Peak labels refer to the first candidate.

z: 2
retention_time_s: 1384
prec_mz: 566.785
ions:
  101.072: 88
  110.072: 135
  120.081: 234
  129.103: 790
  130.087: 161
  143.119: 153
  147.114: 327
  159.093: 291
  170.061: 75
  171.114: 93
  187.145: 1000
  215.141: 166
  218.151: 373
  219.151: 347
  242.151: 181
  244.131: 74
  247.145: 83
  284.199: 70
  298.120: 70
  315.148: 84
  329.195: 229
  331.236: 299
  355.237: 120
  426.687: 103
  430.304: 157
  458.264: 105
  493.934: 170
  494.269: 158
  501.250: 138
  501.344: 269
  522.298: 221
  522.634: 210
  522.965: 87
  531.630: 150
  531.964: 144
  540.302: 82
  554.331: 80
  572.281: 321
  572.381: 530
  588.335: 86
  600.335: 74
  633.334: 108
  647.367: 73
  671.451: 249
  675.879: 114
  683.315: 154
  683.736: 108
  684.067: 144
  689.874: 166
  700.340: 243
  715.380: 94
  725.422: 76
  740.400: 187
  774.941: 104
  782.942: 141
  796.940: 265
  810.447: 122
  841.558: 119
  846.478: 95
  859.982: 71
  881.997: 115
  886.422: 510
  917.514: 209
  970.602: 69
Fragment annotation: y3 (329.195); y6 (572.281); y7 (700.340); y8 (886.422); b2 (247.145); y7-NH3 (683.315); a2 (219.151); imm Q (101.072); imm F (120.081); imm W (159.093)
Candidate: FVWQAGDGPR
Estimated confidence: 99%
Other possibilities: none close
Mods: none | Matched intensity: 21% | Cleavages seen: 4 of 9 | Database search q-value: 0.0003 | Source protein: 3-beta hydroxysteroid dehydrogenase (C3Y92_03595, A0A4P6HIW9) | Location: 143-152 | Precursor neutral mass: 1131.555 Da

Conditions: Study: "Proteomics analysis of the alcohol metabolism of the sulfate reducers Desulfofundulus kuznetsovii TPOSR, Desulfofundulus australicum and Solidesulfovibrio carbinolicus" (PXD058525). Experimental condition: material: cells; genotype: wild type; treatment: electron donor: ethanol; dose: 20 mM; medium: sulfate basal medium with cobalt and vitamin B12; time: mid-exponential phase. Cleavage enzyme: trypsin. Fragmentation was carried out by HCD, with Orbitrap Exploris 480 as the instrument.